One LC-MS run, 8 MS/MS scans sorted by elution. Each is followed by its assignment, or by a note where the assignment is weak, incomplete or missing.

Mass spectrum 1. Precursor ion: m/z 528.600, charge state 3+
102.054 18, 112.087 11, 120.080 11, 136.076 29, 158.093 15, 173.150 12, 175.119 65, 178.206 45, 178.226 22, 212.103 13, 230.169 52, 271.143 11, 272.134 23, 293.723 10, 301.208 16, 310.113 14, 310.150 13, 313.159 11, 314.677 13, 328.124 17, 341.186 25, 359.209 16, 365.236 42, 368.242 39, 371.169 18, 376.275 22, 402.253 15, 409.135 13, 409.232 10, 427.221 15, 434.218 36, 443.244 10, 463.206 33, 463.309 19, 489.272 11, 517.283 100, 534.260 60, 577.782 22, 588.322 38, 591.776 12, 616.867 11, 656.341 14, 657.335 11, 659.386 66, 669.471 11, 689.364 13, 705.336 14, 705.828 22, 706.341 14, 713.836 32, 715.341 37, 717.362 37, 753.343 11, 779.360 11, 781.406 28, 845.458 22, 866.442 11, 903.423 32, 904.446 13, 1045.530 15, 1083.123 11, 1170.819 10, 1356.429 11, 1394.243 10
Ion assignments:
| m/z | ion |
|---|---|
| 102.054 | immonium E |
| 112.087 | immonium R-NH3 |
| 158.093 | y1-NH3 |
| 175.119 | y1 |
| 230.169 | cleaved tag |
| 272.134 | y2-NH3 |
| 301.208 | b1 |
| 402.253 | b2 |
| 409.135 | int AEAD(+21.98) |
| 434.218 | y8^2 |
| 489.272 | y4 |
| 517.283 | b3 |
| 534.260 | y10^2 |
| 588.322 | b4 |
| 591.776 | y11^2 |
| 659.386 | y6 |
| 689.364 | a5 |
| 717.362 | b5 |
| 779.360 | y7-NH3 |
Likeliest peptide: (+229.16)-ATDAEADVASLNR, carrying a sodium ion in place of a proton (+21.982 Da) at an undetermined site
Estimated probability: 90%
Not ruled out: none found

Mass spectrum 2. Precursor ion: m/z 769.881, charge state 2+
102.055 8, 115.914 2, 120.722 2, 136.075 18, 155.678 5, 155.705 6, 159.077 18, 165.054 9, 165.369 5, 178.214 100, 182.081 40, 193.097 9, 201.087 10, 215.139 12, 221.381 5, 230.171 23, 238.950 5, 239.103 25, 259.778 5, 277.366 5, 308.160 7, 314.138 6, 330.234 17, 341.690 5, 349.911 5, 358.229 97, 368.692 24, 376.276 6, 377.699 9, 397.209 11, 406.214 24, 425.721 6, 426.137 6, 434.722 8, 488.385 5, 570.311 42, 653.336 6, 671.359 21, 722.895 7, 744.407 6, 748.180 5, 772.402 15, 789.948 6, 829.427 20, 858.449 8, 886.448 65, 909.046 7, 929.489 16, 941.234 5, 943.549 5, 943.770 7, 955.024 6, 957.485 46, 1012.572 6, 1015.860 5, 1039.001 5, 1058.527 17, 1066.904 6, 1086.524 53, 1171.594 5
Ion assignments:
| m/z | ion |
|---|---|
| 102.055 | immonium E |
| 136.075 | immonium Y |
| 159.077 | int TG |
| 182.081 | y1 |
| 201.087 | int AE |
| 215.139 | int IT |
| 230.171 | cleaved tag |
| 239.103 | y2 |
| 330.234 | a1 |
| 358.229 | b1 |
| 570.311 | b3 |
| 671.359 | b4 |
| 744.407 | a5 |
| 772.402 | b5 |
| 829.427 | b6 |
| 858.449 | a7 |
| 886.448 | b7 |
| 929.489 | a8 |
| 957.485 | b8 |
| 1058.527 | a9 |
| 1086.524 | b9 |
Likeliest peptide: (+229.16)-QPDTTGGAEITGY
Estimated probability: 99%
Not ruled out: none found

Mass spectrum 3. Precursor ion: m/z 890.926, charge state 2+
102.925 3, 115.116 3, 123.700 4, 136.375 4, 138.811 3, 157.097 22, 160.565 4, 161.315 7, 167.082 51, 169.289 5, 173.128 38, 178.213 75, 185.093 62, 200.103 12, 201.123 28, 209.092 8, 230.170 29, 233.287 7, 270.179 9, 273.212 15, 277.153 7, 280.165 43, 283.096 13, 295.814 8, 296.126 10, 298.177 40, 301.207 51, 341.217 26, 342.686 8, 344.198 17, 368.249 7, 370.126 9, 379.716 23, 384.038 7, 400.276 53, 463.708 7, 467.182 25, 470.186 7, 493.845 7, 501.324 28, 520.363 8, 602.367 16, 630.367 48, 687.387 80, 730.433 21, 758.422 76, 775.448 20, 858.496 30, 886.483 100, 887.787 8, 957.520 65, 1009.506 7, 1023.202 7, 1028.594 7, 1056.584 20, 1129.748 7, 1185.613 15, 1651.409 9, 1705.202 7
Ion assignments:
| m/z | ion |
|---|---|
| 157.097 | int PS-CO |
| 167.082 | int PS-H2O |
| 173.128 | int VT-CO |
| 185.093 | int PS |
| 200.103 | int AQ |
| 201.123 | int VT |
| 230.170 | cleaved tag |
| 273.212 | a1 |
| 280.165 | int PSI-H2O |
| 283.096 | y2 |
| 298.177 | int PSI |
| 301.207 | b1 |
| 370.126 | y3 |
| 400.276 | b2 |
| 467.182 | y4 |
| 501.324 | b3 |
| 602.367 | a4 |
| 630.367 | b4 |
| 687.387 | b5 |
| 730.433 | a6 |
| 758.422 | b6 |
| 886.483 | b7 |
| 957.520 | b8 |
| 1028.594 | a9 |
| 1056.584 | b9 |
Likeliest peptide: (+229.16)-AVTEGAQAVEEPSIC(+47.98)
Estimated probability: 75%
Not ruled out: another sequence or form - 25%

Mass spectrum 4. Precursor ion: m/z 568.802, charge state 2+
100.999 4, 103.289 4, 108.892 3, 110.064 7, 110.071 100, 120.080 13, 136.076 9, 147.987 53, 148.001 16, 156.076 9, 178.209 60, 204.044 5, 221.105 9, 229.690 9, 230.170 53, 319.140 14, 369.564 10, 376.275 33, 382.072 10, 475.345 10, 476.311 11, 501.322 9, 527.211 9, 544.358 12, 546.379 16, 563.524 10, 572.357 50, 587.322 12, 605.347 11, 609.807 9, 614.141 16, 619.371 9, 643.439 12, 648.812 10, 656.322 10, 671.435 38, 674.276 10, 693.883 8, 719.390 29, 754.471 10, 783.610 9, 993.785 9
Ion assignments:
| m/z | ion |
|---|---|
| 110.071 | immonium H |
| 136.076 | immonium Y |
| 230.170 | cleaved tag |
| 319.140 | y2 |
| 501.322 | b3 |
| 572.357 | b4 |
| 643.439 | a5 |
| 671.435 | b5 |
| 754.471 | b6-CH4SO |
Likeliest peptide: (+229.16)-LTGAVM(+15.99)HY
Estimated probability: 95%
Not ruled out: none found

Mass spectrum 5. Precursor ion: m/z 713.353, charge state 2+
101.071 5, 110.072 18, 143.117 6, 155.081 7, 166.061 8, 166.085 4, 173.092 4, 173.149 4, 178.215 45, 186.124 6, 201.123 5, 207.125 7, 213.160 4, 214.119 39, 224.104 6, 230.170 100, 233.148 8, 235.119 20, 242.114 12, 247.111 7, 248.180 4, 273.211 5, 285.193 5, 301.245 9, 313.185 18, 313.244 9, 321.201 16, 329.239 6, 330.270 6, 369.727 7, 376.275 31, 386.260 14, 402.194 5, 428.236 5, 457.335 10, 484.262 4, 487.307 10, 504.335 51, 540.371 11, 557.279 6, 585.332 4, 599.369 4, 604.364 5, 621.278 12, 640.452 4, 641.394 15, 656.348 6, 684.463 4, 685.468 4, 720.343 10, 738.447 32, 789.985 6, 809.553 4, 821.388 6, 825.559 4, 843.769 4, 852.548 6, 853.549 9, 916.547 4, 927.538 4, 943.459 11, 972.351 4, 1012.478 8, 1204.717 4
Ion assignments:
| m/z | ion |
|---|---|
| 230.170 | cleaved tag |
| 233.148 | y2 |
| 428.236 | b2-CH4SO |
| 557.279 | b3-CH4SO |
| 621.278 | b3 |
| 656.348 | b4-CH4SO |
| 720.343 | b4 |
| 821.388 | b5 |
| 943.459 | b7-CH4SO |
Likeliest peptide: (+229.16)-M(+15.99)DEVTADSVTL
Estimated probability: 45%
Not ruled out: another sequence or form - 55%

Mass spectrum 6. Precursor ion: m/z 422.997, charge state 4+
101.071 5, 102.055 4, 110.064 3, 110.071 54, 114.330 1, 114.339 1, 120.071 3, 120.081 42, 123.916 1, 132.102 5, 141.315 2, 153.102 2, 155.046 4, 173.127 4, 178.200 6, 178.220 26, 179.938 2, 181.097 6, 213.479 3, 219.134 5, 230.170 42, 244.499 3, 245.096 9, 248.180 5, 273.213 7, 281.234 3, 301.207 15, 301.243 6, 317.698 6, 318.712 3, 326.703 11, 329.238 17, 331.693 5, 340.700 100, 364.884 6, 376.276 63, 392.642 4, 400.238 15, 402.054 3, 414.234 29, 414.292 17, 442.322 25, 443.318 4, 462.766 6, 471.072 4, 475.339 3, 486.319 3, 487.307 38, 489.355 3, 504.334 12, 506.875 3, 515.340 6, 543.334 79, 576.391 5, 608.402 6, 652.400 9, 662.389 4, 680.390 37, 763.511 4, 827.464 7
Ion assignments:
| m/z | ion |
|---|---|
| 101.071 | immonium Q |
| 102.055 | immonium E |
| 110.071 | immonium H |
| 120.081 | immonium F |
| 230.170 | cleaved tag |
| 245.096 | int PM(+15.99) |
| 273.213 | a1 |
| 301.207 | b1 |
| 331.693 | b4-H2O^2 |
| 340.700 | b4^2 |
| 376.276 | y1 |
| 414.234 | b5^2 |
| 414.292 | b2 |
| 462.766 | b6^2 |
| 487.307 | y2-NH3 |
| 504.334 | y2 |
| 515.340 | a3 |
| 543.334 | b3 |
| 652.400 | a4 |
| 680.390 | b4 |
| 827.464 | b5 |
Likeliest peptide: (+229.16)-ALEHFPM(+15.99)LQK(+229.16) selected as M+1
Estimated probability: 98%
Not ruled out: none found

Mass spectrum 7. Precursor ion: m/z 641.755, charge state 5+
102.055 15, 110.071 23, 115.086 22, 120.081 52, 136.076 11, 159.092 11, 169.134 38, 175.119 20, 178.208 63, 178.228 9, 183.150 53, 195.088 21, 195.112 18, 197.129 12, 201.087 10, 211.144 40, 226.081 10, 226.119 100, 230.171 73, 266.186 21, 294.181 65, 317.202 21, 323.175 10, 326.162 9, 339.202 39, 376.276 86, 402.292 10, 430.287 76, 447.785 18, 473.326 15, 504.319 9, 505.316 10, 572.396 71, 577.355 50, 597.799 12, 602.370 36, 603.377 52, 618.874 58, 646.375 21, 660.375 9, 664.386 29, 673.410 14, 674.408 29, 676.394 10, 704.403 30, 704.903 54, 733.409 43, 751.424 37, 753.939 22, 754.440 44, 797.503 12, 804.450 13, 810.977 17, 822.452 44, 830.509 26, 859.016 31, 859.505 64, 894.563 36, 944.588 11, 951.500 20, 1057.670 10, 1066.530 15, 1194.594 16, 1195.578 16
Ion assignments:
| m/z | ion |
|---|---|
| 102.055 | immonium E |
| 120.081 | immonium F |
| 159.092 | immonium W |
| 169.134 | int PV-CO |
| 183.150 | int PL-CO |
| 195.112 | int PP |
| 197.129 | int PV |
| 201.087 | int AE |
| 211.144 | int PL |
| 226.119 | int PQ |
| 230.171 | cleaved tag |
| 294.181 | int PPV |
| 317.202 | b1 |
| 376.276 | y1 |
| 402.292 | a2 |
| 430.287 | b2 |
| 447.785 | y6^2 |
| 504.319 | int PPVPL |
| 572.396 | y3 |
| 577.355 | b3 |
| 618.874 | y8^2 |
| 646.375 | b4-H2O |
| 664.386 | b4 |
| 676.394 | y9^2 |
| 704.903 | y10^2 |
| 733.409 | b5-H2O |
| 751.424 | b5 |
| 754.440 | y11^2 |
| 797.503 | y5 |
| 804.450 | b6-H2O |
| 810.977 | y12^2 |
| 822.452 | b6 |
| 859.505 | y13^2 |
| 894.563 | y6 |
| 951.500 | b7 |
| 1194.594 | b9 |
Likeliest peptide: (+229.16)-SLFSSAENEPPVPLVGN(+0.98)WRPPQPVK(+229.16)
Estimated probability: 98%
Not ruled out: none found

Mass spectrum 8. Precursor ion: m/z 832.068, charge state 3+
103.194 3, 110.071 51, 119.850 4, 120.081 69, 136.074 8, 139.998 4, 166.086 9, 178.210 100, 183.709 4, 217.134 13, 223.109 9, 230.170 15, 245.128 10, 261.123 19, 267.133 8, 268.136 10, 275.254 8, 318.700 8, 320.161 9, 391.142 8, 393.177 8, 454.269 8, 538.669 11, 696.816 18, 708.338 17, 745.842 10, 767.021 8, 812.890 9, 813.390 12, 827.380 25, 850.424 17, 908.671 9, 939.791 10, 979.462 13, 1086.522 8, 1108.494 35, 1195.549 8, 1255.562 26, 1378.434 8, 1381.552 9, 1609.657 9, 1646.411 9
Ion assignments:
| m/z | ion |
|---|---|
| 110.071 | immonium H |
| 120.081 | immonium F |
| 136.074 | immonium Y |
| 166.086 | y1 |
| 217.134 | int PF-CO |
| 230.170 | cleaved tag |
| 245.128 | int PF |
| 261.123 | int PY |
| 267.133 | y2 |
| 320.161 | y3-H2O |
| 696.816 | b10^2 |
| 708.338 | b4 |
| 850.424 | b6 |
| 979.462 | b7 |
| 1108.494 | b8 |
| 1255.562 | b9 |
Likeliest peptide: (+229.16)-AYEDAAEEFHPYIPFFATF
Estimated probability: 90%
Not ruled out: none found

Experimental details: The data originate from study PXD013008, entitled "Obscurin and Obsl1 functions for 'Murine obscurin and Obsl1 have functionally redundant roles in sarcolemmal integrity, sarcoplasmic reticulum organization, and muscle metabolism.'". Taxonomy: Mus musculus. The sample: run type: fraction series; material: tibialis anterior muscle. The sample was digested using trypsin. The peptide ions were fragmented by HCD; the mass spectrometer was LTQ Orbitrap Elite.